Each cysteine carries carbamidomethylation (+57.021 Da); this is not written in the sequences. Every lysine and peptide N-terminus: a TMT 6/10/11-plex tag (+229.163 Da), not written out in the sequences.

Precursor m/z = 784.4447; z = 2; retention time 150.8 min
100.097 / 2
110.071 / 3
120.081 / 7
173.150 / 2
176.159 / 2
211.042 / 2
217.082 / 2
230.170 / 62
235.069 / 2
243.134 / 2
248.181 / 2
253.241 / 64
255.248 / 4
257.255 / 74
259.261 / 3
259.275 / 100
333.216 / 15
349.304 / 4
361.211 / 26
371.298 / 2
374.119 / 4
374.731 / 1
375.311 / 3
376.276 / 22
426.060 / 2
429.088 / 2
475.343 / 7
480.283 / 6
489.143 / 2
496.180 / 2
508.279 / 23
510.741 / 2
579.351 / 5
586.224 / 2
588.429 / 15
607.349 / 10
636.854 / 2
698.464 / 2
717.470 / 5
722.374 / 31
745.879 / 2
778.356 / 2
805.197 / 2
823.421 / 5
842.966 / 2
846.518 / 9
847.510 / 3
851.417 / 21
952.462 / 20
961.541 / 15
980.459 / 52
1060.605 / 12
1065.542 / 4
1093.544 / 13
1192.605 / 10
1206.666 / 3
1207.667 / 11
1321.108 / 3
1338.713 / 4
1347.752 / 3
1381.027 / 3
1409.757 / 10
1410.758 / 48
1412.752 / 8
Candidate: MFVDEELVK (99%)
Modifications: only the fixed ones
Calculated mass: 1566.8733 Da
Bonds covered: 8 of 8
Neutral mass: 1566.875 Da
Peak labels:
120.08  imm F
230.17  cleaved tag
333.22  a1
361.21  b1
374.12  internal-DEE
376.28  y1
475.34  y2
480.28  a2
508.28  b2
579.35  a3
588.43  y3
607.35  b3
717.47  y4
722.37  b4
823.42  a5
846.52  y5
851.42  b5
952.46  a6
961.54  y6
980.46  b6
1060.61  y7
1065.54  a7
1093.54  b7
1192.61  b8
1207.67  y8

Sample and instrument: The analysed material came from Mytilus galloprovincialis. Sample details: run type: fraction series; material: gills; mixed conditions: control, solvent control (acetone) and TDCPP 10 µg/L at 7 and 28 days; extract: high pH reversed-phase peptide fraction; fraction: fraction 4. The peptides result from digestion with trypsin. Acquisition was done on LTQ Orbitrap Elite.